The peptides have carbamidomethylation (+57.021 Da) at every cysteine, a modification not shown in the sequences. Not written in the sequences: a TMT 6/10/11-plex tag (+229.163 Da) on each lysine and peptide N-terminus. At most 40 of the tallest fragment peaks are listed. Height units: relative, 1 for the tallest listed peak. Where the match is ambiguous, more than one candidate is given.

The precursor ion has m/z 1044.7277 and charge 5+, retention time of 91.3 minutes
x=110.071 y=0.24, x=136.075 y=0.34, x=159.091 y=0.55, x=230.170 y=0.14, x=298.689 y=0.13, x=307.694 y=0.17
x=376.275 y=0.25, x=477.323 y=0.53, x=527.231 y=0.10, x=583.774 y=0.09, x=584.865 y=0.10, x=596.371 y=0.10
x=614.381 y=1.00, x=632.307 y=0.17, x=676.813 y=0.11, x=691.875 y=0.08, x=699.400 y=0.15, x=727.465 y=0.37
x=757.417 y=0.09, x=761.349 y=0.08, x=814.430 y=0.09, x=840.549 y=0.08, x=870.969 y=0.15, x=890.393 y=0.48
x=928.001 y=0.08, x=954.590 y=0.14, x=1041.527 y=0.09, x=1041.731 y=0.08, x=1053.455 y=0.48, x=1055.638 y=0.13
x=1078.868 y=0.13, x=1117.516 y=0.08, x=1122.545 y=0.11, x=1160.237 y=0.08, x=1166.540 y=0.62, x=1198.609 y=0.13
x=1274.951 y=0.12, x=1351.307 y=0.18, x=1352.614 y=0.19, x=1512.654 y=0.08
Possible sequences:
  GETDEEYLWCIEQTLHFKDGPLN[+0.9840]MILDDGGDLTNLIHTK (confidence 70%)
  GETDEEYLWCIEQTLHFKDGPLNMILDDGGDLTNLIHTK as its M+1 isotope (confidence 5%)
The 1 Da shift has two readings: isotope or deamidation.
Precursor neutral mass: 5218.602 Da
Peak annotations for the leading candidate: 110.071 -> imm H, 136.075 -> imm Y, 159.091 -> imm W, 230.170 -> whole tag, 298.689 -> y3-18^2, 307.694 -> y3^2, 376.275 -> y1, 477.323 -> y2, 584.865 -> y8^2, 596.371 -> y3-18, 614.381 -> y3, 632.307 -> b4, 699.400 -> y11^2, 727.465 -> y4, 757.417 -> internal-HFKD, 761.349 -> b5, 814.430 -> y13^2, 840.549 -> y5, 870.969 -> y14^2, 890.393 -> b6, 954.590 -> y6, 1053.455 -> b7, 1055.638 -> y7, 1117.516 -> b16^2, 1166.540 -> b8, 1274.951 -> b28^3, 1351.307 -> b31^3, 1352.614 -> b9, 1512.654 -> b10

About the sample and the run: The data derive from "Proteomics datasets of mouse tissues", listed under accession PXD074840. Sample from Mus musculus. Tissue lysis in RIPA, acetone precipitation, trypsin digestion, TMT11plex labelling, ZIC-HILIC glycopeptide enrichment; Vanquish Neo nanoLC, Orbitrap Exploris 240, DDA stepped HCD. Recorded for this sample: strain: C57BL/6N; sex: male and female mixed in TMT set. Protease: trypsin. MS/MS on Orbitrap Exploris 240, fragmentation by HCD.